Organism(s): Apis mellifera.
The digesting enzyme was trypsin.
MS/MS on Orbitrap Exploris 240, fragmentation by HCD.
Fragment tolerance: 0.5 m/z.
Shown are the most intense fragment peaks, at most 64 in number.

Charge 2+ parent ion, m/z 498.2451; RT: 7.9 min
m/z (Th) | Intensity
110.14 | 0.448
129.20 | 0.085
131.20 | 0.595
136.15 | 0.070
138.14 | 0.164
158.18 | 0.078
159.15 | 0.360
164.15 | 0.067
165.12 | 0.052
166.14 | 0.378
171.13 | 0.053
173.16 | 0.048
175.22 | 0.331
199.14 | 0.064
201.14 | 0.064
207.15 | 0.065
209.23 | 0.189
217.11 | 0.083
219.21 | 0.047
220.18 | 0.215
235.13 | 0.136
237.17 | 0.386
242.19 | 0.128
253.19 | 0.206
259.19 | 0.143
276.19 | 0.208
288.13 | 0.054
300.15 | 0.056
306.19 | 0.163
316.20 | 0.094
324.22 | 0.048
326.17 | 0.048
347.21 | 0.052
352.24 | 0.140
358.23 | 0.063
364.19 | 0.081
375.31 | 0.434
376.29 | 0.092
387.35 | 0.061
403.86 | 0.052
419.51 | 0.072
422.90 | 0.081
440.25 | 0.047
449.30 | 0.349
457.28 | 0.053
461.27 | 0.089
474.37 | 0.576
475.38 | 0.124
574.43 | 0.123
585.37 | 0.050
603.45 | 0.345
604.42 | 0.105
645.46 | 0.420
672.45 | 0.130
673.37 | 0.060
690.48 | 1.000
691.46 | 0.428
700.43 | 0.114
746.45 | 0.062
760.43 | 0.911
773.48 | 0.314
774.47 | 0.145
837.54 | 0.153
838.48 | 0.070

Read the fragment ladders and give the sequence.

The precursor at m/z 498.2451, charge 2+, has a neutral mass of 994.476 Da.

y series, read from the C-terminus, starting from water plus a proton (19.018):
y1 175.22: +156.20 = R
y2 276.19: +100.97 = T
y3 375.31: +99.12 = V
y4 474.37: +99.06 = V
y5 603.45: +129.08 = E
y6 690.48: +87.03 = S
y7 837.54: +147.06 = maybe F, or M(+15.99)
MH+ - last y ion: 157.94 = maybe A + S, or G + T; order not shown

b ions, from the N-terminus, starting at a proton (1.007):
b2 159.15: +158.14 = maybe A + S, or G + T; order not shown
b3 306.19: +147.04 = maybe F, or M(+15.99)

Sequence with mass gaps: [158.14 Da][147.04 Da]SEVVTR.

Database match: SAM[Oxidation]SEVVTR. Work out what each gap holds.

SA weighs 158.069, for the gap of 158.14.
M[Oxidation] weighs 147.035, for the gap of 147.04.
The whole peptide comes to 994.475 Da, against 994.476 measured.

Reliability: confident
Fragment matches:
| m/z | ion |
|---|---|
| 175.22 | y1 |
| 276.19 | y2 |
| 375.31 | y3 |
| 474.37 | y4 |
| 603.45 | y5 |
| 690.48 | y6 |
| 837.54 | y7 |
| 419.51 | y7(2+) |
| 159.15 | b2 |
| 306.19 | b3 |
| 158.18 | y1-NH3 |
| 259.19 | y2-NH3 |
| 358.23 | y3-NH3 |
| 457.28 | y4-NH3 |
| 585.37 | y5-H2O |
| 672.45 | y6-H2O |
| 288.13 | b3-H2O |
| 131.20 | a2 |
| 376.29 | y3 isotope |
| 475.38 | y4 isotope |
| 604.42 | y5 isotope |
| 691.46 | y6 isotope |
| 838.48 | y7 isotope |